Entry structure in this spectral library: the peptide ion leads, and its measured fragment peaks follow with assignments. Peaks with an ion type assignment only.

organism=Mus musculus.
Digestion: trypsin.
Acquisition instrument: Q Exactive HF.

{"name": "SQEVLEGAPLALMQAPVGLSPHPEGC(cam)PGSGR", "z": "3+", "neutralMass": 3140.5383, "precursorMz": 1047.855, "mass": [1164.584, 916.392, 345.140, 1603.763, 216.097, 1228.600, 1293.124, 1349.664, 444.209, 1150.508, 1475.238, 802.387, 1059.507, 967.454, 1237.527, 1674.805, 814.391, 837.897, 416.210, 175.119, 1023.997], "ab": [100, 47, 47, 45, 45, 40, 29, 28, 27, 16, 15, 13, 12, 12, 11, 11, 11, 11, 9, 9, 8], "annotation": ["y23++", "y9", "b3", "y16", "b2", "y25++", "y26++", "y27++", "b4", "y11", "b30-H2O++", "y16++", "y21++", "y19++", "y12", "y17", "b8", "y17++", "a4", "y1", "y20++"]}
How sure: 0.99

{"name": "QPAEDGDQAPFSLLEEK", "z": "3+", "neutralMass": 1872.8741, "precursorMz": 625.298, "mass": [962.518, 718.396, 481.761, 217.133, 865.460, 120.081, 101.071, 147.112, 695.260, 823.316, 129.102, 276.153, 518.280, 201.087, 245.128, 713.269, 201.122, 445.244, 841.329, 523.213, 895.342, 209.092, 387.185, 130.086, 332.160, 409.168, 405.197, 894.349, 631.365, 208.107, 173.055, 316.114, 258.144], "ab": [100, 47, 44, 38, 33, 30, 30, 28, 25, 22, 21, 15, 11, 11, 10, 10, 9, 9, 8, 8, 8, 8, 8, 8, 7, 7, 7, 6, 6, 6, 5, 5, 5], "annotation": ["y8", "y6", "y8++", "internal PF-CO", "y7", "immonium F", "a1", "y1", "b7-H2O", "b8-H2O", "y1-H2O", "y2", "y4", "internal AE", "internal PF", "b7", "internal SL", "internal PFSL", "b8", "b5-H2O", "b9-NH3", "b2-NH3", "y3-H2O", "y1-NH3", "internal PFS", "b4-NH3", "y3", "b9-H2O", "y5", "b2-H2O", "internal DG", "internal AED", "y2-H2O"]}
How sure: 0.99

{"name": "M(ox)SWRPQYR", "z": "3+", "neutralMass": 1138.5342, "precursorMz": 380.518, "mass": [453.240, 496.756, 563.293, 175.119, 360.201, 136.076, 374.843, 449.214, 101.071, 338.182, 282.149, 359.185, 351.687, 273.636, 112.087, 158.092], "ab": [100, 75, 63, 61, 56, 48, 24, 18, 18, 16, 14, 13, 12, 12, 11, 10], "annotation": ["y6++", "y7++", "y4", "y1", "y5++", "immonium Y", "parent-NH3+++", "y3-NH3", "immonium Q", "y2", "y4++", "parent-CH4SO+++", "y5-NH3++", "y4-NH3++", "immonium R-NH3", "y1-NH3"]}
How sure: 0.99

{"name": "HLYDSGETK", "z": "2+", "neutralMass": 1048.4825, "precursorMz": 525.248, "mass": [110.071, 251.149, 223.155, 799.349, 248.161, 129.102, 912.425, 147.112, 521.255, 130.086, 136.076, 231.097, 203.103, 802.332, 230.151, 636.281, 396.203, 102.055], "ab": [100, 85, 71, 60, 42, 40, 34, 34, 28, 15, 13, 12, 10, 10, 10, 8, 8, 7], "annotation": ["immonium H", "b2", "a2", "y7", "y2", "y1-H2O", "y8", "y1", "y5", "y1-NH3", "immonium Y", "internal ET", "internal ET-CO", "b7", "y2-H2O", "y6", "b3-H2O", "immonium E"]}
How sure: 0.99